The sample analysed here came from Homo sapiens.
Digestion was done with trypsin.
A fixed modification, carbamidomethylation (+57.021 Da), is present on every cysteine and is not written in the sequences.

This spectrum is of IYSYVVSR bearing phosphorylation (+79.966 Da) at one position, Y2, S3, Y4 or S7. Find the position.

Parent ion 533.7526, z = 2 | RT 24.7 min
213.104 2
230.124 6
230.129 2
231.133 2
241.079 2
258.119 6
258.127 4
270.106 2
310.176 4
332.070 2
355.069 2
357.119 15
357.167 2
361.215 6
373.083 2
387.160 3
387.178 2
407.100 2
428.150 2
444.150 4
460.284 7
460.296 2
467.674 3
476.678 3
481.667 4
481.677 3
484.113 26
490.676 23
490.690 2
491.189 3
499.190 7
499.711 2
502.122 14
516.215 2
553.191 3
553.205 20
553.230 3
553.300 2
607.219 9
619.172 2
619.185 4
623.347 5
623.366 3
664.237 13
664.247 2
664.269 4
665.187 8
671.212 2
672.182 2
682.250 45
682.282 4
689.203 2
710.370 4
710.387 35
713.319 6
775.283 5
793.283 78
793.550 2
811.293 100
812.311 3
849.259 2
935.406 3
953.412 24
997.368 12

The observation of b2+ at 357.119 and y6+ at 710.387 is consistent with Y2 and inconsistent with S3. The assignment to Y2 agrees with b2+ at 357.119, y5+ at 623.347 and y6+ at 710.387, while the assignment to Y4 does not. b2+ at 357.119, b4+ at 607.219 and y6+ at 710.387: consistent with Y2, not with S7. The modification is placed on Y2, which gives IY(+79.97)SYVVSR.

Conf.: near certain, 99%
Peak annotations: 361.22 is y3+, 460.28 is y4+, 623.35 is y5+, 710.39 is y6+, 953.41 is y7+, 357.12 is b2+, 444.15 is b3+, 607.22 is b4+, 935.41 is y7-H2O+